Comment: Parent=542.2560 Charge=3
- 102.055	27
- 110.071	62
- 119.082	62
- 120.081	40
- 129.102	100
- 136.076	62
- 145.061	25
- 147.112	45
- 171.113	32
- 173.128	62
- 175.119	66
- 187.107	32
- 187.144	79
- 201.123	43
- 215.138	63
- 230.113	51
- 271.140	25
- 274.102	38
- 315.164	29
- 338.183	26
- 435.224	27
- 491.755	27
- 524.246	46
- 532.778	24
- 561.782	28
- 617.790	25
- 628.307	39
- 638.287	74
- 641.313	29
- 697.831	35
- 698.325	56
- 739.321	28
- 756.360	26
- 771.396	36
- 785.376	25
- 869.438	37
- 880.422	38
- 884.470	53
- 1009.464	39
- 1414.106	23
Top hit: TQSGELEK(gg)NGEYR
Probability correct: 99%
Modified residues: a diglycine remnant of ubiquitin on K8
Monoisotopic mass: 1623.7489 Da
Mass error: -1.7 ppm
Bond coverage: 8 of 12
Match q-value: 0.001
Neutral mass: 1623.746 Da
Residues whose order the peaks leave open: T1-Q2, S3-E5, G10-E11
Assignments: 102.055: immonium E, 136.076: immonium Y, 175.119: y1, 230.113: b2, 274.102: internal SGE, 338.183: y2, 524.246: y4, 561.782: y8++, 617.790: y9-NH3++, 638.287: y5, 698.325: y11++, 880.422: y6, 1009.464: y7

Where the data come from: The sample comes from Arabidopsis thaliana. The sample: material: seedling; treatment: dexamethasone (DEX); dose: 10 uM; time: 6 h; medium: Murashige and Skoog medium; extract: ubiquitin remnant (K-ε-GG) peptide immunoprecipitation. Proteolysis was carried out with trypsin. Fragment spectra were generated by HCD and measured on Q Exactive Plus.